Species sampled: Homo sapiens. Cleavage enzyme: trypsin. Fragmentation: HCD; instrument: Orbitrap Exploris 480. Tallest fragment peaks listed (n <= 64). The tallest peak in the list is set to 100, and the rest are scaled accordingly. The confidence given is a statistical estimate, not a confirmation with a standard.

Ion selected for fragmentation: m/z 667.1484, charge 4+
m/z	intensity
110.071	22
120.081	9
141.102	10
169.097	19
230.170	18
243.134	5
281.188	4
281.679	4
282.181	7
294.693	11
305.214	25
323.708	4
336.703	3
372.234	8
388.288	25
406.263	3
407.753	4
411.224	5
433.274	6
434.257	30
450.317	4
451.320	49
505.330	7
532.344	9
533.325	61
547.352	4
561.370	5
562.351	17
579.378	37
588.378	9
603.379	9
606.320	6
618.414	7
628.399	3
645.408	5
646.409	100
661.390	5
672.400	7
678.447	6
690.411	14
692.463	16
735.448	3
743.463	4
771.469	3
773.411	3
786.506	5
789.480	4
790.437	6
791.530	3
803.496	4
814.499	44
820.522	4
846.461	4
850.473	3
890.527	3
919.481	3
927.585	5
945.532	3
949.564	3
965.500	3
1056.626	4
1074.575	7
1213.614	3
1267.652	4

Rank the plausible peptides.
  (+304.21)-EVLPALENNK(+304.21)EQIQK(+304.21) (0.99)

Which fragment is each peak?
141.102 internal PA-CO, 169.097 internal PA, 243.134 internal LE, 281.679 y2-NH3++, 282.181 internal LPA, 305.214 intact tag, 406.263 a1, 411.224 internal PALE, 434.257 b1, 451.320 y1, 505.330 a2, 533.325 b2, 547.352 internal NK(+304.21), 561.370 y2-H2O, 562.351 y2-NH3, 579.378 y2, 618.414 a3, 628.399 b3-H2O, 646.409 b3, 692.463 y3, 743.463 b4, 786.506 a5, 790.437 internal ENNK(+304.21), 803.496 y4-NH3, 814.499 b5, 820.522 y4, 927.585 b6, 949.564 y5, 1056.626 b7
Likely interfering peptide: (+304.21)-GAVASVTFDDFHK(+304.21)/3 at m/z 668.04, with 433.274 b2, 532.344 b3, 588.378 y2, 603.379 b4, 690.411 b5, 735.448 y3, 789.480 b6, 850.473 y4, 890.527 b7, 965.500 y5, 1213.614 y7, 1267.652 b10